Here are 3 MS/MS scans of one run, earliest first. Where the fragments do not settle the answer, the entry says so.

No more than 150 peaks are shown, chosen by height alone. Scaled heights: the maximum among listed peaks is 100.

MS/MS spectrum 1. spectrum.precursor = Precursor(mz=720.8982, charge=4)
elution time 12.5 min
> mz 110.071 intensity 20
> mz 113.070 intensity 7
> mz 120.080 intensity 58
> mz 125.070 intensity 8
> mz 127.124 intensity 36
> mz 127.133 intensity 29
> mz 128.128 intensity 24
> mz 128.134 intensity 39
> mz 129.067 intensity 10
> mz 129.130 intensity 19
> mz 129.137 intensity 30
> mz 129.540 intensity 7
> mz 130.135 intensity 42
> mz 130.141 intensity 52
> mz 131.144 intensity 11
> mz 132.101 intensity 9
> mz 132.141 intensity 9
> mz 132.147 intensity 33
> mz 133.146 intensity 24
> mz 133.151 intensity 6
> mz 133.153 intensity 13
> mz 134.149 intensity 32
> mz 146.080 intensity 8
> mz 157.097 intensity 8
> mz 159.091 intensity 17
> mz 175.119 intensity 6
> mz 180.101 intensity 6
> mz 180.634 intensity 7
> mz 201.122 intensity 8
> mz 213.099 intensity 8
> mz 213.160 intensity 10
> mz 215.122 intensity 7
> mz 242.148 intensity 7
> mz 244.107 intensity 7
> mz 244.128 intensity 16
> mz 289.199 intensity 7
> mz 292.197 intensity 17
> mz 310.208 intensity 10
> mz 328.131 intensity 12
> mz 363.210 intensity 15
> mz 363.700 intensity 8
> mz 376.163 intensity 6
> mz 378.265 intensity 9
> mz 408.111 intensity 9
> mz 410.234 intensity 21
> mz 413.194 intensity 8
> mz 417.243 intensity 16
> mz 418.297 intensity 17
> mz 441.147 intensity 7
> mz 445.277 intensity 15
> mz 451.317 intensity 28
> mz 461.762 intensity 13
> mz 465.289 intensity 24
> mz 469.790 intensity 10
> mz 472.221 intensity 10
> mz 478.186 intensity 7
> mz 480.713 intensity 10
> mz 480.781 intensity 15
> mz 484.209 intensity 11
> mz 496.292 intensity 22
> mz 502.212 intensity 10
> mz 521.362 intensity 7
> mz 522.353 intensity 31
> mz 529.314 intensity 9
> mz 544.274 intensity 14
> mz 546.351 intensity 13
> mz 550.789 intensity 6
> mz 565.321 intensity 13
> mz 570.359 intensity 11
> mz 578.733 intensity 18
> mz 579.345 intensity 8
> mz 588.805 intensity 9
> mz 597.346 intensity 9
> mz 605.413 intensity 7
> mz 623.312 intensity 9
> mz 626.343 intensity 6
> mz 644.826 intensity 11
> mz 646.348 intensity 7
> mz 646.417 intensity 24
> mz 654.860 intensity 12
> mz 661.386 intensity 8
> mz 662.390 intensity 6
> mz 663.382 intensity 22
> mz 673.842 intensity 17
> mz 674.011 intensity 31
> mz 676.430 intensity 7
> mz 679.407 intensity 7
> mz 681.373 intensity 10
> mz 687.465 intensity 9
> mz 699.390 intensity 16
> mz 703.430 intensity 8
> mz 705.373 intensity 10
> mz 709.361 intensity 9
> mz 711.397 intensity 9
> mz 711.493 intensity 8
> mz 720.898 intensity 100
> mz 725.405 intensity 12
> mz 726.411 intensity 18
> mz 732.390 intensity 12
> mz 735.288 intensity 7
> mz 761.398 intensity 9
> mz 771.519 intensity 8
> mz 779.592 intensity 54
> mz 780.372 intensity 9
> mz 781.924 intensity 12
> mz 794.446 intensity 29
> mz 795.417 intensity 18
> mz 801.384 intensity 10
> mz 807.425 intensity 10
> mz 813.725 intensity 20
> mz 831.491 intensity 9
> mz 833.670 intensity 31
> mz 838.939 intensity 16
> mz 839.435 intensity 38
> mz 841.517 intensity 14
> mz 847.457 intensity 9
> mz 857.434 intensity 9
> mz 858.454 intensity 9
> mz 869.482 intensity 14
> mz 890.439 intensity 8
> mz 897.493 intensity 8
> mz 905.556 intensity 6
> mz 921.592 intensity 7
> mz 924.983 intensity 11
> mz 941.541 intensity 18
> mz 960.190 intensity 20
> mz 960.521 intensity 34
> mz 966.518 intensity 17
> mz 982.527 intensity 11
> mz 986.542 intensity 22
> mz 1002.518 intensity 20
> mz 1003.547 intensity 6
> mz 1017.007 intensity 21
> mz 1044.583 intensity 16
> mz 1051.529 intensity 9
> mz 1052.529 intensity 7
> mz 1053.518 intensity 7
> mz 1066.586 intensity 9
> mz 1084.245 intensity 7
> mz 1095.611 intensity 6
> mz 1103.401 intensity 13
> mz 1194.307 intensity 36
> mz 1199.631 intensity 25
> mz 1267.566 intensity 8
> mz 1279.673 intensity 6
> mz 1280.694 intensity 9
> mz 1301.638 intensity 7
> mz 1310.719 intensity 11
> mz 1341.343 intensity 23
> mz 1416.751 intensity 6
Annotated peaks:
- y1, 451.317
- y2, 522.353
- b3, 626.343
- b4, 725.405
- b6, 982.527
- b8^2, 588.805
- b11^2, 732.390
- b12^2, 781.924
- b13^2, 838.939
- b2-H2O, 445.277
- b9-H2O^2, 623.312
- b10-H2O^2, 673.842
- precursor^3, 960.521
- Imm-H, 110.071
- Imm-W, 159.091
- reporter ion, 127.124
- reporter ion, 127.133
- reporter ion, 128.128
- reporter ion, 128.134
- reporter ion, 129.130
- reporter ion, 129.137
- reporter ion, 130.135
- reporter ion, 130.141
- reporter ion, 131.144
- reporter ion, 132.141
- reporter ion, 132.147
- reporter ion, 133.146
- reporter ion, 133.151
- reporter ion, 133.153
- reporter ion, 134.149
- b4 13C, 726.411
- b13^2 13C, 839.435
Best match: (tmtpro)-ASYVAWGHSTVVNPWGEVLAK(tmtpro) with an M+1 precursor, likely, 70%
Observed mass: 2879.564 Da (M+1 peak)

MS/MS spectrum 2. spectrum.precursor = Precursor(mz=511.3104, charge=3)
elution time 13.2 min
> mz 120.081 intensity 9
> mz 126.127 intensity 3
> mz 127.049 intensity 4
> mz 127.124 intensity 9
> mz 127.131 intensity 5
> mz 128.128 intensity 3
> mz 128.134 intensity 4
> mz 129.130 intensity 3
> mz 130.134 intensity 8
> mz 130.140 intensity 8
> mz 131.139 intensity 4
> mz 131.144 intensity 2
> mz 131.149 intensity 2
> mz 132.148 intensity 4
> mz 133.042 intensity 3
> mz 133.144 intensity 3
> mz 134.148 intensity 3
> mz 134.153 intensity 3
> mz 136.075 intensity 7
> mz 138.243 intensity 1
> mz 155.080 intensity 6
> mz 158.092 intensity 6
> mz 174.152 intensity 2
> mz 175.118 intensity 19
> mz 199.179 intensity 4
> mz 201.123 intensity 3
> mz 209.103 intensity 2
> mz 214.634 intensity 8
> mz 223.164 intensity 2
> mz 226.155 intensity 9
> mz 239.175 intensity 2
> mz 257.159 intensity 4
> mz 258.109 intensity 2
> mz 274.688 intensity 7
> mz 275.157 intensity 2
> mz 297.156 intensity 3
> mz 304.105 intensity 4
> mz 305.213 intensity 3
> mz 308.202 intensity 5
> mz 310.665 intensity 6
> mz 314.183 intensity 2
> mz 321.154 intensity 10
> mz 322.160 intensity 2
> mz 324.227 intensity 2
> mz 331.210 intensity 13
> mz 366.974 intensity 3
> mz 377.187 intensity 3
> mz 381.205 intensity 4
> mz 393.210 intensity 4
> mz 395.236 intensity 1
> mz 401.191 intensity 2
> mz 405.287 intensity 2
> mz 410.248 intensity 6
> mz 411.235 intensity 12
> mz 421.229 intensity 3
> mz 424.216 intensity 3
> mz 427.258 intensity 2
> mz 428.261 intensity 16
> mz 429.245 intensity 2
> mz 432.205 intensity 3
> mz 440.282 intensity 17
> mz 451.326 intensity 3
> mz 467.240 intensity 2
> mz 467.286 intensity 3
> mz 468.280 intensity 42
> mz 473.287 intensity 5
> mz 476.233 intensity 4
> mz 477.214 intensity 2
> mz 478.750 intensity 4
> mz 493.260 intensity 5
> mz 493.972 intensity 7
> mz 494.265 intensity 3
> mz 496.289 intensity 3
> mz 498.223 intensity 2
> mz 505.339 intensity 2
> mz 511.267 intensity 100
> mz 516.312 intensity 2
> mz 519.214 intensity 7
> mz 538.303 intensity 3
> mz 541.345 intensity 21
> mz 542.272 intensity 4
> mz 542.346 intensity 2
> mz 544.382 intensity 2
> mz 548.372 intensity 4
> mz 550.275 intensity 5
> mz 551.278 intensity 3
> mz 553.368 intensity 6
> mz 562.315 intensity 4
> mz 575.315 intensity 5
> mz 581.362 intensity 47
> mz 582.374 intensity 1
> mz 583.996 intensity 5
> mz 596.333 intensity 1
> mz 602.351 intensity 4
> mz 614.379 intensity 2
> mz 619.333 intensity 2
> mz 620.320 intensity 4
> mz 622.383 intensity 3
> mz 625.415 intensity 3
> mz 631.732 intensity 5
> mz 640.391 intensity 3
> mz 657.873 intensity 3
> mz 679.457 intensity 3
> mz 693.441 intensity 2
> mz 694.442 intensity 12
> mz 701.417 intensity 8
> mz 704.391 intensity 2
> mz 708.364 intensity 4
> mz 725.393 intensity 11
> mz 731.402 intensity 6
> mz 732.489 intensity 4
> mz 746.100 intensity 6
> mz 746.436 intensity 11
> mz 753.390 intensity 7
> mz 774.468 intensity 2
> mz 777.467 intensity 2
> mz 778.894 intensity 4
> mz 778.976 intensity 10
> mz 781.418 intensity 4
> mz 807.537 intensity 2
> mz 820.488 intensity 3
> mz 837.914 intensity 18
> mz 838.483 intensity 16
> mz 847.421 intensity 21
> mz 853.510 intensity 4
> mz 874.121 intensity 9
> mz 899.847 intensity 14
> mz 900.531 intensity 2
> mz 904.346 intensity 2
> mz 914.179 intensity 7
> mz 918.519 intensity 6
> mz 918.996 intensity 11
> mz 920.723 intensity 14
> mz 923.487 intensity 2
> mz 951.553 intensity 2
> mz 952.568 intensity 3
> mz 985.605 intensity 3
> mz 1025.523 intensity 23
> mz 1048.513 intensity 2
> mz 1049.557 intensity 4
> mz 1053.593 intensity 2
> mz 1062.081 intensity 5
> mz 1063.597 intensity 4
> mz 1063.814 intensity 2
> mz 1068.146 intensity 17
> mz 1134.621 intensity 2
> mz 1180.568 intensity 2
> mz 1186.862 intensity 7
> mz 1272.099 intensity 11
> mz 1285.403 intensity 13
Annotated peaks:
- y1, 175.118
- y3, 331.210
- y4, 428.261
- y4^2, 214.634
- y5, 541.345
- y7, 725.393
- y8, 838.483
- y9, 951.553
- b1, 468.280
- b2, 581.362
- b3, 694.442
- b4, 807.537
- y1-NH3, 158.092
- y2-NH3, 257.159
- y3-NH3, 314.183
- y4-H2O, 410.248
- y4-NH3, 411.235
- y7-NH3, 708.364
- y9-H2O^2, 467.286
- a1, 440.282
- a2, 553.368
- Imm-Y, 136.075
- intact tag, 305.213
- reporter ion, 126.127
- reporter ion, 127.124
- reporter ion, 127.131
- reporter ion, 128.128
- reporter ion, 128.134
- reporter ion, 129.130
- reporter ion, 130.134
- reporter ion, 130.140
- reporter ion, 131.139
- reporter ion, 131.144
- reporter ion, 131.149
- reporter ion, 132.148
- reporter ion, 133.144
- reporter ion, 134.148
- reporter ion, 134.153
- y5 13C, 542.346
Best match: (tmtpro)-YLLLS(-h2o)DLPGVR, possible, 50% / (tmtpro)-YLLLSD(-h2o)LPGVR, possible, 40%
The peaks do not settle the modification site.
Observed mass: 1530.909 Da

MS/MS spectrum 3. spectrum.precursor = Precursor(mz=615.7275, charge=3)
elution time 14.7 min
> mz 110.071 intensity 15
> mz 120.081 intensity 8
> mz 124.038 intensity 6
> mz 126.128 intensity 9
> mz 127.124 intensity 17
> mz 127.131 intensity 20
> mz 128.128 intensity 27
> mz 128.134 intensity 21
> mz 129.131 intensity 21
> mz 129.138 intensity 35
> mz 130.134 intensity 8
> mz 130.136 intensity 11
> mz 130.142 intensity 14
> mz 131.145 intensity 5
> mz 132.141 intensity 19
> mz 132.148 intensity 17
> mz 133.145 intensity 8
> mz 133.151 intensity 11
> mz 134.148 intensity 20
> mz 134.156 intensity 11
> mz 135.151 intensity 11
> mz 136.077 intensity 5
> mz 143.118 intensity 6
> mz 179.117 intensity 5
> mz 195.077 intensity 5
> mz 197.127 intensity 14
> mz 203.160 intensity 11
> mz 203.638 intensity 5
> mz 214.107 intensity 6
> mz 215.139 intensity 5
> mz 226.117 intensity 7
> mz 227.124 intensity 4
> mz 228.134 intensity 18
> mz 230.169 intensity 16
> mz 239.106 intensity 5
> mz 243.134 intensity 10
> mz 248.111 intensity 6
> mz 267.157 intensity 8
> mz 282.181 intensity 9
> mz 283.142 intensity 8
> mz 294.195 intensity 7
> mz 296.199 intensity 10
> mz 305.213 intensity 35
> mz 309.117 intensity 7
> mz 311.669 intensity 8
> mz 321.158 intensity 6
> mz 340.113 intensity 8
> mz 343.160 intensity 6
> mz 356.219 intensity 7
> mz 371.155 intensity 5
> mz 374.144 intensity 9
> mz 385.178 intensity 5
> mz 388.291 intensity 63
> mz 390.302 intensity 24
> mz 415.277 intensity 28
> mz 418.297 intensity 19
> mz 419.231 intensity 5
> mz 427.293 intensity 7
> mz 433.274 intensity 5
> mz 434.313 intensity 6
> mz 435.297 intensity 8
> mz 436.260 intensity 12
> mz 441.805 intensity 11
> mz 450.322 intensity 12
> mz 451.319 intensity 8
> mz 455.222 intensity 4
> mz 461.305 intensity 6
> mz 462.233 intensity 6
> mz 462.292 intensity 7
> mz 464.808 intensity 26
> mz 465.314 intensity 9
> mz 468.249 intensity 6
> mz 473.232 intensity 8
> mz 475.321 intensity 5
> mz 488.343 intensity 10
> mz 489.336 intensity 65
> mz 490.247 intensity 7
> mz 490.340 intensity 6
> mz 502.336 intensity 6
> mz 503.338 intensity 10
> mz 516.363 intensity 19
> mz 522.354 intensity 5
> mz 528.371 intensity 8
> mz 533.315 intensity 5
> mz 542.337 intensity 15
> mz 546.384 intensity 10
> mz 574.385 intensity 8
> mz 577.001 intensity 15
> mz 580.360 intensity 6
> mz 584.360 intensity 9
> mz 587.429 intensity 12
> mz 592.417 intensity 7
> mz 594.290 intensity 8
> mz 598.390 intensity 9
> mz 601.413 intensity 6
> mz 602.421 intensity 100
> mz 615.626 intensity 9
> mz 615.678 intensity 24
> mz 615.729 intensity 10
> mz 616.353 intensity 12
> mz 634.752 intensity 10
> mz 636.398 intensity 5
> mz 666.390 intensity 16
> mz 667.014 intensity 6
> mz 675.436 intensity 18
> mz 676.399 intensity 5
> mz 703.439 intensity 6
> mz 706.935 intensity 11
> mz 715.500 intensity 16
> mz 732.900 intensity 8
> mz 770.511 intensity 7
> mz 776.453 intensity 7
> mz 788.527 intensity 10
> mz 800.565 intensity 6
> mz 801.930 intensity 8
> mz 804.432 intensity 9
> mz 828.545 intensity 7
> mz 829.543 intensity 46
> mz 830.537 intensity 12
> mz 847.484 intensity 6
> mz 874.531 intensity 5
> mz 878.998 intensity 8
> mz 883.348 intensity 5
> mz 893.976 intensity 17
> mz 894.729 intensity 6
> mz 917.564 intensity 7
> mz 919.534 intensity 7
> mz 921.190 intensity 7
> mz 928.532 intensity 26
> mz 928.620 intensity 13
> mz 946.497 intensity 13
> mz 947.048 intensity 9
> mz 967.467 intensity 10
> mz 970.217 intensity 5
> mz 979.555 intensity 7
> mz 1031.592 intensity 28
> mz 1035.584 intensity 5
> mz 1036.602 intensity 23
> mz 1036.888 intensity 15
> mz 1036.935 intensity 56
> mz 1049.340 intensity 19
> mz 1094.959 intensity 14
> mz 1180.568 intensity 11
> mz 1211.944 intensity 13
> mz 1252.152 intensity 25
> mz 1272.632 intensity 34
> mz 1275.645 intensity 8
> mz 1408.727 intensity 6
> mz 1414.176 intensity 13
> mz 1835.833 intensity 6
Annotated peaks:
- y1, 451.319
- y3, 675.436
- y4, 788.527
- y5, 917.564
- b1, 418.297
- b2, 489.336
- b3, 602.421
- b4, 715.500
- b5, 829.543
- b6, 928.620
- y4-H2O, 770.511
- a1, 390.302
- precursor^3, 615.729
- internal NVE, 343.160
- intact tag, 305.213
- reporter ion, 126.128
- reporter ion, 127.124
- reporter ion, 127.131
- reporter ion, 128.128
- reporter ion, 128.134
- reporter ion, 129.131
- reporter ion, 129.138
- reporter ion, 130.134
- reporter ion, 130.136
- reporter ion, 130.142
- reporter ion, 131.145
- reporter ion, 132.141
- reporter ion, 132.148
- reporter ion, 133.145
- reporter ion, 133.151
- reporter ion, 134.148
- reporter ion, 134.156
- reporter ion, 135.151
- b2 13C, 490.340
Best match: (tmtpro)-IALLNVELE(-h2o)LK(tmtpro), likely, 80%
Observed mass: 1844.161 Da

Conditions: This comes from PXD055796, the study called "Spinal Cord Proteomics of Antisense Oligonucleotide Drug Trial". The biological source of the sample is Homo sapiens. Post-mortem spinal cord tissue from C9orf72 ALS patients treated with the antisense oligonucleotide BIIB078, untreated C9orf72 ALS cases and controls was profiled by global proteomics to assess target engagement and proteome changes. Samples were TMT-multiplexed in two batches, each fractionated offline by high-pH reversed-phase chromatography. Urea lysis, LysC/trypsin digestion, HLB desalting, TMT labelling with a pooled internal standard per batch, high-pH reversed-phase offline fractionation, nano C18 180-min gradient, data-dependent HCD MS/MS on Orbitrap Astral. The peptides come from proteins digested with trypsin. MS2 spectra: HCD, acquired on Orbitrap Astral.